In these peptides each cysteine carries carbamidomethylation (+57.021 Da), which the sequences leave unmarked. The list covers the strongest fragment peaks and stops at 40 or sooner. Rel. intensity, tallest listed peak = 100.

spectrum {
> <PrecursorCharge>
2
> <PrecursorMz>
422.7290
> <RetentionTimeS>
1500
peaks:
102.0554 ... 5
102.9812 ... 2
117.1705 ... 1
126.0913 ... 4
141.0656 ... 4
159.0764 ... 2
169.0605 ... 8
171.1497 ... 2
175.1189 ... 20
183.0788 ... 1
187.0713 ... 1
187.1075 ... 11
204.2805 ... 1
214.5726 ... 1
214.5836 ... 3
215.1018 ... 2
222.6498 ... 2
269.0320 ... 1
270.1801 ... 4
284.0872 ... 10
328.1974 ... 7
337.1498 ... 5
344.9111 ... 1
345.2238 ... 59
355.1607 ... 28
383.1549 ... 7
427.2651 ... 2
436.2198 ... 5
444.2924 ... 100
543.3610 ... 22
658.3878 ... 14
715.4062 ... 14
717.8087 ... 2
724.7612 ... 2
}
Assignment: EGDVVK[Acetyl]R (99%)
Modified residues: acetylation on K6; Mass error: -1.9 ppm; Share of listed intensity explained: 83%; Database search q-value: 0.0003; From protein: ATP synthase F(1) complex subunit alpha, mitochondrial (Atp5f1a, Q03265); Species: Mus musculus; Observed mass: 843.443 Da; Stretches of unproven order: none
Peak identities: 102.0554 is a1; 126.0913 is K(ac)-NH3 immonium; 159.0764 is a2; 169.0605 is b2-H2O; 175.1189 is y1; 187.0713 is b2; 187.1075 is int(DV-CO); 215.1018 is int(DV); 270.1801 is int(VK[Acetyl]); 284.0872 is b3-H2O; 328.1974 is y2-NH3; 345.2238 is y2; 383.1549 is b4-H2O; 427.2651 is y3-NH3; 444.2924 is y3; 543.3610 is y4; 658.3878 is y5; 715.4062 is y6

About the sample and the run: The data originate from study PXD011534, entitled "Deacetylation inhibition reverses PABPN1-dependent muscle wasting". Species: Mus musculus. The proteins underwent trypsin digestion. Source instrument: Q Exactive.